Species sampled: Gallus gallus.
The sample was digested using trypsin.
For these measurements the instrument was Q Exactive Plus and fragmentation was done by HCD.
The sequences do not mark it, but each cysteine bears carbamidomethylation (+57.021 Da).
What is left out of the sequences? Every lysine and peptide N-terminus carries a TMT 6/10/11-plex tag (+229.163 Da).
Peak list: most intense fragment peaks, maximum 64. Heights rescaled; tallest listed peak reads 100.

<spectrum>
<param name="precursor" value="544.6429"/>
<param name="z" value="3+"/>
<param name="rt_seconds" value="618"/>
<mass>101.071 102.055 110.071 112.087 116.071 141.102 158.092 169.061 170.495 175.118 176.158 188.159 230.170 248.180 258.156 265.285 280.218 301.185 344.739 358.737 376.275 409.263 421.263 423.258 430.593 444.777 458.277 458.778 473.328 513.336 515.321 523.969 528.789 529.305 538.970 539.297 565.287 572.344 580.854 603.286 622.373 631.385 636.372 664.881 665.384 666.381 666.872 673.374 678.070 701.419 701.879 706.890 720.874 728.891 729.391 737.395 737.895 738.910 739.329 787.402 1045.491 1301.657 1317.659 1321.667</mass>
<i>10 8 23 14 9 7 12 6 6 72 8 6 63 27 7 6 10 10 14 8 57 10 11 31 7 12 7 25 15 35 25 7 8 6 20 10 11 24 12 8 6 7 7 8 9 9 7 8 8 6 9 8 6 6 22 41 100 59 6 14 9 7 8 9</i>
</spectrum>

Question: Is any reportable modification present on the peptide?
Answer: Modifications to report: none.

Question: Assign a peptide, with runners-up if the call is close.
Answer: KEEALNQGER, very strong

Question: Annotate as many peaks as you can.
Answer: y1 175.118, tag ion 230.170, b3++ 423.258, b5++ 515.321, b4++ 458.778, b6++ 572.344, b9++ 729.391, prec-NH3+++ 538.970, R-NH3 immonium 112.087, y7 787.402, y1-NH3 158.092, Q immonium 101.071, b8++ isotope 665.384, y9 1045.491, E immonium 102.055, y5 603.286, b8++ 664.881, b2++ 358.737, b7++ 636.372

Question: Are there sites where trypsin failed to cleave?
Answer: Yes: after K1 (1 in all).

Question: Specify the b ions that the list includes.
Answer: b2, b3, b4, b5, b6, b7, b8 and b9.

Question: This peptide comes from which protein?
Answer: Hsp90 co-chaperone Cdc37-like 1 (CDC37L1, F1NH83), residues 101 to 110.